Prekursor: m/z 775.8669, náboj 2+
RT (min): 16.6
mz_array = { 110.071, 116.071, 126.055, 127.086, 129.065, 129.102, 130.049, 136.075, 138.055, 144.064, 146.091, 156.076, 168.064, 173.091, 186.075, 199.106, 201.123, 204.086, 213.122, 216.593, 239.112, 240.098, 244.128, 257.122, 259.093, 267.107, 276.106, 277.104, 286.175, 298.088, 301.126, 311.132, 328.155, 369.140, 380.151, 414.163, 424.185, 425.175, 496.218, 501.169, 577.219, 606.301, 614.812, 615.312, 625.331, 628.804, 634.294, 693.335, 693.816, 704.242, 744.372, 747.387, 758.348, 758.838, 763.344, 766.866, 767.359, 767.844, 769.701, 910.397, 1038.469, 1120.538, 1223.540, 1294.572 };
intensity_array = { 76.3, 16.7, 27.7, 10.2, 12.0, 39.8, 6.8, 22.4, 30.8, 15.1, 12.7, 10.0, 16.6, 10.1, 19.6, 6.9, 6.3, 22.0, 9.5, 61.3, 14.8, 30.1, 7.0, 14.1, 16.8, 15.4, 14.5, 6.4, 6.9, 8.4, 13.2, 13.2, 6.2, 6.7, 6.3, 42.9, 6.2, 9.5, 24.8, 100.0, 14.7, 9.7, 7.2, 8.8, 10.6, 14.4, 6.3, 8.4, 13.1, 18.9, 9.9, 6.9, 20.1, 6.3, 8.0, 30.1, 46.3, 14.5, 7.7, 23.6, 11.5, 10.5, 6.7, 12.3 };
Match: QQANAKGLYYHEE
Confidence: 99%
Theoretical neutral mass: 1549.7161 Da
Error: +2.0 ppm
Explained intensity: 46%
Protein: Uncharacterized protein (HERILL_LOCUS118, A0A7R8U9L6)
Measured neutral mass: 1549.719 Da
Order not shown by the fragments: N4-A5, G7-Y9
Ion assignments: 110.07 is Imm-H; 130.05 is y1-H2O; 136.08 is Imm-Y; 239.11 is b2-H2O; 240.10 is b2-NH3; 257.12 is b2; 259.09 is y2-H2O; 267.11 is int(HE); 277.10 is y2; 301.13 is int(YH); 311.13 is b3-NH3; 328.16 is b3; 414.16 is y3; 424.19 is b4-H2O; 425.18 is b4-NH3; 496.22 is b5-NH3; 577.22 is y4; 628.80 is b11-H2O++; 693.34 is b12-H2O++; 693.82 is b12-NH3++; 766.87 is parent-H2O++; 767.36 is parent-NH3++; 910.40 is y7; 1038.47 is y8; 1120.54 is b10-NH3; 1223.54 is y10; 1294.57 is y11

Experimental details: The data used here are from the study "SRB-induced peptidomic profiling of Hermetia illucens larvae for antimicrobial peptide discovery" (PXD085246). Sample from Hermetia illucens. Experimental condition: material: whole larvae; time: fifth-instar larvae, 24 h after challenge; treatment: untreated control; extract: 8 M urea lysate, ultrafiltration filtrate (peptides). Protease treatment was omitted before the peptides were measured. The measurements used Q Exactive HF-X as the mass spectrometer and HCD for fragmentation.